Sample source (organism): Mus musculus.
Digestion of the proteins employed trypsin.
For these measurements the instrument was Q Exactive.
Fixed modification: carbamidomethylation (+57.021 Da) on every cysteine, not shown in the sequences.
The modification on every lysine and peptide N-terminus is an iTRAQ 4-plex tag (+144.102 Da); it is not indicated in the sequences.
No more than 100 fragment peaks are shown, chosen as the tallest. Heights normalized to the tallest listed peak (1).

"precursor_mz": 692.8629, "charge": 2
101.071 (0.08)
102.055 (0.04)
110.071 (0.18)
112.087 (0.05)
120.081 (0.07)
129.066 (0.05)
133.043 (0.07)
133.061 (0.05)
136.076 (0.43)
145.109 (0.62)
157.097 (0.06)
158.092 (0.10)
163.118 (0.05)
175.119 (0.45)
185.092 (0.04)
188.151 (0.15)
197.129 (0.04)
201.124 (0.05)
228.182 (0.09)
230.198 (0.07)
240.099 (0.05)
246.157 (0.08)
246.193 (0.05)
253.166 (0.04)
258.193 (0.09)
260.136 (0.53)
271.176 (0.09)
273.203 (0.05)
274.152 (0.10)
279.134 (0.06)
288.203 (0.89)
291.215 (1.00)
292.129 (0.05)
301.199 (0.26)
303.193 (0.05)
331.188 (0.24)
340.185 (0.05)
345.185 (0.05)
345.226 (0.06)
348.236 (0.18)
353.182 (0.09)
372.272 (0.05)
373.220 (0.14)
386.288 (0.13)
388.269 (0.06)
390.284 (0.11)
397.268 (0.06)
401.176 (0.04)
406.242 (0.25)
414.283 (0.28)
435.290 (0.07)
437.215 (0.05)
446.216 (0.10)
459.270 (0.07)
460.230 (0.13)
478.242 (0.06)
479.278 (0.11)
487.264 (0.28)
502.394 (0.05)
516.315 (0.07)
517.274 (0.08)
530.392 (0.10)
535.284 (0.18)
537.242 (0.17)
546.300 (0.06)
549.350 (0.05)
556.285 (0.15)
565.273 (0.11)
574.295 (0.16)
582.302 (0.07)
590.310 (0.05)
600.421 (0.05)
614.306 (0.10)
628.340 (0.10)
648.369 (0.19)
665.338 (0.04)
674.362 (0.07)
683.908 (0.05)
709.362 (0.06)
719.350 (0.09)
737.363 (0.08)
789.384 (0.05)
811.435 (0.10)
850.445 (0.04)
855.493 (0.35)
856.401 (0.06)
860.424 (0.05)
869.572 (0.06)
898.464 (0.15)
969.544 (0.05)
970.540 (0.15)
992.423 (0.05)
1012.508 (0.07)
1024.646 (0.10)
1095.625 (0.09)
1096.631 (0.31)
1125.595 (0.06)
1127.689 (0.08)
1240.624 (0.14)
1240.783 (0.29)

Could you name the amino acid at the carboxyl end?
Residue: lysine (K).

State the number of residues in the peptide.
Residue count: 9.

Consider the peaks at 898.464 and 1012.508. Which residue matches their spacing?
The gap equals 114.044 and corresponds to asparagine (N), which has a residue mass of 114.043.

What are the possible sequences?
#1 DLNSYLEDK, 99%

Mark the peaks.
- 291.22: y1
- 145.11: cleaved tag
- 260.14: b1
- 136.08: immonium Y
- 487.26: b3
- 406.24: y2
- 648.37: y4
- 535.28: y3
- 574.30: b4
- 556.29: b4-18
- 898.46: y6
- 373.22: b2
- 811.44: y5
- 719.35: b5-18
- 737.36: b5
- 517.27: y3-18
- 459.27: a3
- 1012.51: y7
- 709.36: a5
- 345.23: a2
- 546.30: a4
- 1125.60: y8
- 273.20: y1-18
- 102.06: immonium E
- 850.45: b6

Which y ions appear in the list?
y1, y2, y3, y4, y5, y6, y7 and y8.

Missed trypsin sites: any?
No.

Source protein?
Eukaryotic translation elongation factor 1 epsilon-1 (Eef1e1, Q9D1M4), residues 97 to 105.